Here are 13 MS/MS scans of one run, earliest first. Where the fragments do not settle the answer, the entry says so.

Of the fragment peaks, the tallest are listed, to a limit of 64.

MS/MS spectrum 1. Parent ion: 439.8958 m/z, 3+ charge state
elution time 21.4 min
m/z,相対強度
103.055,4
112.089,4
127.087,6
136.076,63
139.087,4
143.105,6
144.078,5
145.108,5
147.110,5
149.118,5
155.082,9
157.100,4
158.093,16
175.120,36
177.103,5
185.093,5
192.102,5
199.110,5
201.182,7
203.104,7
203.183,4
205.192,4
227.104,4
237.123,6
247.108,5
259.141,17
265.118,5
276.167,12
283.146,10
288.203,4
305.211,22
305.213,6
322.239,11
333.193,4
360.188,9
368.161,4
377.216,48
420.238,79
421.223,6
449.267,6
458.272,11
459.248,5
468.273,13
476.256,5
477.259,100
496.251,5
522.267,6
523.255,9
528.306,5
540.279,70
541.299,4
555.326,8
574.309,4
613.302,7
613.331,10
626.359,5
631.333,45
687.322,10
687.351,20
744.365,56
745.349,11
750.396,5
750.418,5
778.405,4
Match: (itraq8)-DGPGFYTTR
Estimated probability: 99%
Monoisotopic mass: 1316.6668 Da | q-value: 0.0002 | Organism: Felis catus
Labelled peaks:
mz,ion
127.087,internal-GP-28
136.076,imm(Y)
155.082,internal-GP
158.093,y1-17
175.120,y1
185.093,internal-TT-18
203.104,internal-TT
237.123,internal-YT-28
247.108,internal-YT-18
259.141,y2-17
265.118,internal-YT
276.167,y2
305.213,intact tag
360.188,y3-17
368.161,internal-GFY
377.216,y3
420.238,b1
449.267,a2
459.248,b2-18
477.259,b2
522.267,y4-18
523.255,y4-17
540.279,y4
574.309,b3
613.331,b4-18
631.333,b4
687.351,y5
744.365,y6
778.405,b5

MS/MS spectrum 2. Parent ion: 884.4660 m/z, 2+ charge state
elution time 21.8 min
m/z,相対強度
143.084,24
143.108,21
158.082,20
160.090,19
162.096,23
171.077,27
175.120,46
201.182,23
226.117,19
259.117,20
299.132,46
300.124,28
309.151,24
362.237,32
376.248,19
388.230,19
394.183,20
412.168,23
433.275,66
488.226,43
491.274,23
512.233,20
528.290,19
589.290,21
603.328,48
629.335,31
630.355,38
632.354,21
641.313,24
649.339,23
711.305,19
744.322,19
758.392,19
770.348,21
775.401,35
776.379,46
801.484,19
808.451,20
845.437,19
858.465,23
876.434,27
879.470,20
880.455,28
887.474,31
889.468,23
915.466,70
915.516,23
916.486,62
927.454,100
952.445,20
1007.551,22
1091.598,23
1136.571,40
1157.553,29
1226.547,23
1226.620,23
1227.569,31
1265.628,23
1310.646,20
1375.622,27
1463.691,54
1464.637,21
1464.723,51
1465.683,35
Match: (itraq8)-AQQEQAAYQASLR
Estimated probability: 90%
Monoisotopic mass: 1766.9218 Da | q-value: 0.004 | Organism: Felis catus
Labelled peaks:
mz,ion
175.120,y1
376.248,b1
879.470,y8
889.468,b5
1136.571,y10
1463.691,b11-17

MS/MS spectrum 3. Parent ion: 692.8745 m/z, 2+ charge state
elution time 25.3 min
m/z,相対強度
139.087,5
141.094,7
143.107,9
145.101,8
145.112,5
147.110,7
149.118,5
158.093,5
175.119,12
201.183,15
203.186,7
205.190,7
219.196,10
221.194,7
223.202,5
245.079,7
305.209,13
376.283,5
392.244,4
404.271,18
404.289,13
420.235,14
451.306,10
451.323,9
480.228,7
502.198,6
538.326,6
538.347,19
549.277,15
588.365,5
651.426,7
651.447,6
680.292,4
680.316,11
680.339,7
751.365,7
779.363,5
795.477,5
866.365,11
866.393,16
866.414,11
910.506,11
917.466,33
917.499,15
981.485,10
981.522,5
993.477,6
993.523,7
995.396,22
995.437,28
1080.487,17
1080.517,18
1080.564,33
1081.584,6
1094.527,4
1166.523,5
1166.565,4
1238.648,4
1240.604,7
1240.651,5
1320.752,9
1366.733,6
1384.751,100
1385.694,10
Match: (itraq8)-STIIGESMSR
Estimated probability: 90%
Monoisotopic mass: 1383.7335 Da | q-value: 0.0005 | Organism: Felis catus
Labelled peaks:
mz,ion
158.093,y1-17
175.119,y1
305.209,intact tag
392.244,b1
480.228,y4
588.365,b3-18
779.363,y7
993.523,y9

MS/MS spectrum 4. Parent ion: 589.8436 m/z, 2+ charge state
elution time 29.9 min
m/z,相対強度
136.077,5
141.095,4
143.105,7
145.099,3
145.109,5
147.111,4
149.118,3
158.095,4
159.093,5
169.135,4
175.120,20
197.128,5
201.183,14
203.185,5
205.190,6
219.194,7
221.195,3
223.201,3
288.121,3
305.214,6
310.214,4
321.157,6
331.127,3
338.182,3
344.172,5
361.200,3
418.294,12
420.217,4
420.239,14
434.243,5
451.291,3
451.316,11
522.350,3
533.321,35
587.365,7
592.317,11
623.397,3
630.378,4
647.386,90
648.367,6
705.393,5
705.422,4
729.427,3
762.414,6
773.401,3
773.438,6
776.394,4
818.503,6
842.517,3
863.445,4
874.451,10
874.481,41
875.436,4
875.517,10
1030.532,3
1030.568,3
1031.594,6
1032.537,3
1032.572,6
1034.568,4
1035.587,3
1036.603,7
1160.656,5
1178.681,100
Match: (itraq8)-TGEILWR
Estimated probability: 90%
Monoisotopic mass: 1177.6762 Da | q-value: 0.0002 | Organism: Felis catus
Labelled peaks:
mz,ion
158.095,y1-17
159.093,imm(W)
175.120,y1
305.214,intact tag
344.172,y2-17
361.200,y2
587.365,y4
592.317,b3
705.422,b4
773.438,y6
818.503,b5

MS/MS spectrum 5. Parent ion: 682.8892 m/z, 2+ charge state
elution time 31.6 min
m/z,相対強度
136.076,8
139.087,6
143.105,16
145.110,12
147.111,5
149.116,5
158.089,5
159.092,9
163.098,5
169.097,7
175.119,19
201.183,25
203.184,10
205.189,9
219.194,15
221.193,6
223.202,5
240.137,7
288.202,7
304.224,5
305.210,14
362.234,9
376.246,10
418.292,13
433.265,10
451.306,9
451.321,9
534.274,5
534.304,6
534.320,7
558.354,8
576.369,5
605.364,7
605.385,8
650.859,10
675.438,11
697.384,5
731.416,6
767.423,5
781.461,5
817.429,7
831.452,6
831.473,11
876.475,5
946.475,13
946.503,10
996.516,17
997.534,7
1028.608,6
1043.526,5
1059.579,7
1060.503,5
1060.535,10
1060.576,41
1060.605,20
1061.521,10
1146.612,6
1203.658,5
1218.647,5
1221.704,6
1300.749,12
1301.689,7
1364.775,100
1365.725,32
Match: (itraq8)-GATPEGIFLR
Estimated probability: 90%
Monoisotopic mass: 1363.7767 Da | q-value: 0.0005 | Organism: Felis catus
Labelled peaks:
mz,ion
175.119,y1
288.202,y2
362.234,b1
433.265,b2
534.320,b3
605.385,y5
817.429,b6
831.473,y7
1059.579,b8-18
1364.775,precursor

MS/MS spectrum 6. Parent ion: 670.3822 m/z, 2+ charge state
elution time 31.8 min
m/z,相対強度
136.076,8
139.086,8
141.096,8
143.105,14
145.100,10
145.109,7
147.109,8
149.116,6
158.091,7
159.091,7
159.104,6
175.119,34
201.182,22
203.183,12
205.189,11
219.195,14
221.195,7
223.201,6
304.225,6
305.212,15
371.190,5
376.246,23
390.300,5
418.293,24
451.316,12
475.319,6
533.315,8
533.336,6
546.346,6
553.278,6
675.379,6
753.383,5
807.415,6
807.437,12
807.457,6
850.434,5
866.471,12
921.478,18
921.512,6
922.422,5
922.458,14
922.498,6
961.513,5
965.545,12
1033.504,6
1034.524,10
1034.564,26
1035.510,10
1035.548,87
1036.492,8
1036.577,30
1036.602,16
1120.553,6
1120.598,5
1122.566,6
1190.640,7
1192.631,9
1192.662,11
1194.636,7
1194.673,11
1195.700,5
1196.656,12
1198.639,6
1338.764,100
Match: (itraq8)-IDISPSTFR
Estimated probability: 55%
Labelled peaks:
mz,ion
158.091,y1-17
175.119,y1
305.212,intact tag
390.300,a1
418.293,b1
533.315,b2
807.437,y7
922.458,y8

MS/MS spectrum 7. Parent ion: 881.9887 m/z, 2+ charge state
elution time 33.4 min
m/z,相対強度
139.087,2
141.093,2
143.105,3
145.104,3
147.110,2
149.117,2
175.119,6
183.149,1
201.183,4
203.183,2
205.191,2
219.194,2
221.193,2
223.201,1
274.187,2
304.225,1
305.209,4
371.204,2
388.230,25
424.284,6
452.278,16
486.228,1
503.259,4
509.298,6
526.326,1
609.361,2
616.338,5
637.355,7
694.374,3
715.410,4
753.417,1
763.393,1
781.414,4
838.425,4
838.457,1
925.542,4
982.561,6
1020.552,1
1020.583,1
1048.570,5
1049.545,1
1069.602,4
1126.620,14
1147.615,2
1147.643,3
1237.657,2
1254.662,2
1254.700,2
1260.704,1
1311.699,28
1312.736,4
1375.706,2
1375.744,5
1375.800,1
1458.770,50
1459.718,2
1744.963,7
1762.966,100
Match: (itraq8)-FGQGSGPIVLDNVR
Estimated probability: 99%
Monoisotopic mass: 1761.9680 Da | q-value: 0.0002 | Organism: Felis catus
Labelled peaks:
mz,ion
175.119,y1
274.187,y2
305.209,intact tag
371.204,y3-17
388.230,y3
424.284,a1
452.278,b1
486.228,y4-17
503.259,y4
509.298,b2
609.361,a3
616.338,y5
637.355,b3
694.374,b4
715.410,y6
753.417,a5
763.393,b5-18
781.414,b5
838.425,b6
925.542,y8
982.561,y9
1048.570,b8
1069.602,y10
1126.620,y11
1147.643,b9
1237.657,y12-17
1254.662,y12
1260.704,b10
1311.699,y13
1375.744,b11
1762.966,precursor

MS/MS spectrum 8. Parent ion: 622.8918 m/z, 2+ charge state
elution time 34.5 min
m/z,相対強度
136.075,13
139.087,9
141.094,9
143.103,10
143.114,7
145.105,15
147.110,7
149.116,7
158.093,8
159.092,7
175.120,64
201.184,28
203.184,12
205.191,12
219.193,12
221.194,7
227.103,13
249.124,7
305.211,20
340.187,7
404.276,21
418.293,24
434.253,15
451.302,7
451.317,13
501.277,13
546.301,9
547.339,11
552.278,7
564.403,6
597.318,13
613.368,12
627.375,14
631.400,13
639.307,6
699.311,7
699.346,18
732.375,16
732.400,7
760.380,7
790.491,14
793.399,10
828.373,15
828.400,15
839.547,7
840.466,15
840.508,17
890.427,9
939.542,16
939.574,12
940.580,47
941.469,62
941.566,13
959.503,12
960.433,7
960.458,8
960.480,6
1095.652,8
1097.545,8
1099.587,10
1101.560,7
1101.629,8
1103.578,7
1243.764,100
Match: (itraq8)-TLVPELIR
Estimated probability: 65%
Labelled peaks:
mz,ion
158.093,y1-17
175.120,y1
305.211,intact tag
627.375,y5
839.547,y7
939.574,b6-18

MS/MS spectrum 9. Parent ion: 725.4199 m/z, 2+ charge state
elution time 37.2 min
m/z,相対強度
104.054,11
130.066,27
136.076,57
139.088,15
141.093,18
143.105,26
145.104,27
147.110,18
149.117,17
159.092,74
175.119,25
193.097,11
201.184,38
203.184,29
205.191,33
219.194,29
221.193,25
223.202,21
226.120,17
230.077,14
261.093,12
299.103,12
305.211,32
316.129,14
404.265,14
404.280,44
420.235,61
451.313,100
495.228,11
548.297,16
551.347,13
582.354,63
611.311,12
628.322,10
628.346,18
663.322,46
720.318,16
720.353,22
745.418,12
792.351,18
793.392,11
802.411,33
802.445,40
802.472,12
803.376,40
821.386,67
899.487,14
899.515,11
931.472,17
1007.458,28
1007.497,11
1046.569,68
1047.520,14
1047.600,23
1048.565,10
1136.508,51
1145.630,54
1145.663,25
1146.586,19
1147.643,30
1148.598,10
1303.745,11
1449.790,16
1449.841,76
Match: (itraq8)-VFASLPQVER
Estimated probability: 90%
Monoisotopic mass: 1448.8294 Da | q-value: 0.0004 | Organism: Felis catus
Labelled peaks:
mz,ion
175.119,y1
305.211,intact tag
404.280,b1
551.347,b2
611.311,y5-17
628.346,y5
899.487,y8
1046.569,y9
1047.600,b7
1449.841,precursor

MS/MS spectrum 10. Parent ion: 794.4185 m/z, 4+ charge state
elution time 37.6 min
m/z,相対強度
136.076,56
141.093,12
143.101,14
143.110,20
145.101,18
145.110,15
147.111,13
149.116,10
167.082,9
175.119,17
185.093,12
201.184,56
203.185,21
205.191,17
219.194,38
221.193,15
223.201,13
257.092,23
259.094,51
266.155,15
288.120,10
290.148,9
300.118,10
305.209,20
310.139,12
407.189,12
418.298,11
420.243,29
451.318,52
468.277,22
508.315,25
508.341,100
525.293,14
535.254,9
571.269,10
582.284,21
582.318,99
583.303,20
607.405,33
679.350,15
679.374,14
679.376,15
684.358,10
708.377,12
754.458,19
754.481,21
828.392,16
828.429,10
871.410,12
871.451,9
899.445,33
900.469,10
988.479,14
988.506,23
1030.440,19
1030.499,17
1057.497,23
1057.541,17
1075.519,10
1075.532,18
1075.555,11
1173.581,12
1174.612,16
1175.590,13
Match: (itraq8)-YGGPPPDSVYSGQQPSVGTEIFVGK(itraq8)
Estimated probability: 90%
Monoisotopic mass: 3173.6495 Da | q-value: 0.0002 | Organism: Felis catus
Labelled peaks:
mz,ion
136.076,imm(Y)
288.120,internal-GTE
300.118,internal-PDS
310.139,internal-PPD
451.318,y1
468.277,b1
508.341,y2
525.293,b2
582.318,b3
607.405,y3
679.374,b4
754.481,y4
988.506,b7
1057.541,b8-18
1075.532,b8
1174.612,b9

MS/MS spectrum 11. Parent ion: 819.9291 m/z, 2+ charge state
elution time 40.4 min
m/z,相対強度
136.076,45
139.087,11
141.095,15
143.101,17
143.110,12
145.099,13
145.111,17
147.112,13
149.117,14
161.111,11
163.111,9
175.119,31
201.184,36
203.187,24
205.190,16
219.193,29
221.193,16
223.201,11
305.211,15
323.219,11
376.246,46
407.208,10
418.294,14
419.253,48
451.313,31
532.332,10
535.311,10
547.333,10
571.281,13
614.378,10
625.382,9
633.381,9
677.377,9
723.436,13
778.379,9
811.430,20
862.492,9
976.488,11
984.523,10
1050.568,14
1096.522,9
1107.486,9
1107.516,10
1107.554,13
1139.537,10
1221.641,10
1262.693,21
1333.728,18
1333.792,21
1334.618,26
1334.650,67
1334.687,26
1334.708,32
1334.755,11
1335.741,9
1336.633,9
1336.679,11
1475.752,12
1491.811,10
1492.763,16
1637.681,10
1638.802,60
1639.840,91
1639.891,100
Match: (itraq8)-NLMAQLQETMR
Estimated probability: 90%
Monoisotopic mass: 1637.8536 Da | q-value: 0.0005 | Organism: Felis catus
Labelled peaks:
mz,ion
175.119,y1
305.211,intact tag
407.208,y3
419.253,b1
532.332,b2
811.430,precursor-17^2
862.492,b5
976.488,y8
1107.516,y9
1333.728,b9

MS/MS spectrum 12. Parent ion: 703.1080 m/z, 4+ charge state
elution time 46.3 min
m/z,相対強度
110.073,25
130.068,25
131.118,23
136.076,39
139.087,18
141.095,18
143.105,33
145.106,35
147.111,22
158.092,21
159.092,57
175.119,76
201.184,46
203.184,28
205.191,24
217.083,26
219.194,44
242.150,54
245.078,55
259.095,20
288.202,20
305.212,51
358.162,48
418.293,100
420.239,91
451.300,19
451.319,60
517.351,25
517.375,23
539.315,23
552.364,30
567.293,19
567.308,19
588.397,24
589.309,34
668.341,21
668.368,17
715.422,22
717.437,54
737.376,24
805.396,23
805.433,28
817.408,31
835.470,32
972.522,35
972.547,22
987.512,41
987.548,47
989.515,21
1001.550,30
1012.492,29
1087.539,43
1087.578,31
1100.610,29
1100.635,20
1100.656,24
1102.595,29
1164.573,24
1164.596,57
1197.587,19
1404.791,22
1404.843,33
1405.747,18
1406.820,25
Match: (itraq8)-DFTSEQIDEILQNHTEIVFAR
Estimated probability: 90%
Monoisotopic mass: 2808.4237 Da | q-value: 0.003 | Organism: Felis catus
Labelled peaks:
mz,ion
110.073,imm(H)
158.092,y1-17
175.119,y1
305.212,intact tag
420.239,b1
539.315,a2
567.308,b2
737.376,b4-18
835.470,y7
972.522,y8
1012.492,b6
1197.587,y10-17

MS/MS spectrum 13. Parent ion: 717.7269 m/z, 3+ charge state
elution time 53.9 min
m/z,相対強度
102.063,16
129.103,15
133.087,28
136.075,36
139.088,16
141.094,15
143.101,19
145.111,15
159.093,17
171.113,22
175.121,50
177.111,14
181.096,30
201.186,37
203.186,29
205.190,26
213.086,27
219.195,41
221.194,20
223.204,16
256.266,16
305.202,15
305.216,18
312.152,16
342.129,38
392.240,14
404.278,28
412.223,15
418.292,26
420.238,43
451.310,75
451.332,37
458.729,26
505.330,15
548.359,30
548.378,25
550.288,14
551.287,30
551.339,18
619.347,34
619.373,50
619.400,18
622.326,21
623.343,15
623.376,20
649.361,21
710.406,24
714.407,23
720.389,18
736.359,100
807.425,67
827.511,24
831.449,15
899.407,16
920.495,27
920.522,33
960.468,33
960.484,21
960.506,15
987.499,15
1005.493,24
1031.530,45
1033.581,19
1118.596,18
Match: (itraq8)-DMANPTALLLSAVMMLR
Estimated probability: 99%
Monoisotopic mass: 2150.1568 Da | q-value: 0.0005 | Organism: Felis catus
Labelled peaks:
mz,ion
175.121,y1
305.216,intact tag
392.240,a1
420.238,b1
550.288,y4
551.287,b2
622.326,b3
649.361,y5
720.389,y6
736.359,b4
807.425,y7
920.495,y8
987.499,b7-18
1005.493,b7
1033.581,y9
1118.596,b8

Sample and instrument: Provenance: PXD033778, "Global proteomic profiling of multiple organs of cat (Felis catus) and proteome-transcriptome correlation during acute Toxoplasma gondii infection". Sample species: Felis catus. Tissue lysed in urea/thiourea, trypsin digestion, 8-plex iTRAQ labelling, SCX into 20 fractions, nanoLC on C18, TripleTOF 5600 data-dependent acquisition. Conditions of this sample: time: 7 days post-infection. Proteolysis: trypsin. Data acquired on TripleTOF 5600.